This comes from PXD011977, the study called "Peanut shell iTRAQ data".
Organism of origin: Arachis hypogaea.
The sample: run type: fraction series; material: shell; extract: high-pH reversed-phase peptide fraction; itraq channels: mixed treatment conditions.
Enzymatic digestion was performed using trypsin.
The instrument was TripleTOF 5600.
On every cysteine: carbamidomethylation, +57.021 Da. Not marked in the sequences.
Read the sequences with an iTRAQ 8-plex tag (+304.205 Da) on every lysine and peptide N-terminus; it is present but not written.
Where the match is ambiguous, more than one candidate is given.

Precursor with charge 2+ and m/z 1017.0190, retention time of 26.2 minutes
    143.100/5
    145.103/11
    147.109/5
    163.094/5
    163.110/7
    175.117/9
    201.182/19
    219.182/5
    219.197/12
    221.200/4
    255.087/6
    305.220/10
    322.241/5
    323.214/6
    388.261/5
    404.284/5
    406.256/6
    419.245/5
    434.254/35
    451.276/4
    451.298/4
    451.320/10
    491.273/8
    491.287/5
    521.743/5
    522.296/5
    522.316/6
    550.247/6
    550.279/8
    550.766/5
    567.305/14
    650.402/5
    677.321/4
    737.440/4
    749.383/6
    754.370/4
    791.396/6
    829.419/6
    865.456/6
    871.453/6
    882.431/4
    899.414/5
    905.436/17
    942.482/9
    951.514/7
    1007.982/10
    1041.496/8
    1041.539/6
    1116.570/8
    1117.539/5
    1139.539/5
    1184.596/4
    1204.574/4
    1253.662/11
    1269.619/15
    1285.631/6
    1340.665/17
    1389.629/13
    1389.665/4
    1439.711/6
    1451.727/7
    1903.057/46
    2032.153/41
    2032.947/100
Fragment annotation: 175.117 [y1]; 406.256 [a1]; 434.254 [b1]; 491.273 [b2]; 522.296 [y4]; 942.482 [y7]; 1007.982 [precursor-H2O^2]; 1184.596 [y9]; 1204.574 [b8]; 1285.631 [y10]
Proposed sequence: EGPCTQNICFAYLR, fairly high
PTMs: only the fixed ones
Monoisotopic mass: 2031.9813 Da
Precursor mass error: +20.7 ppm
Organism: Arachis hypogaea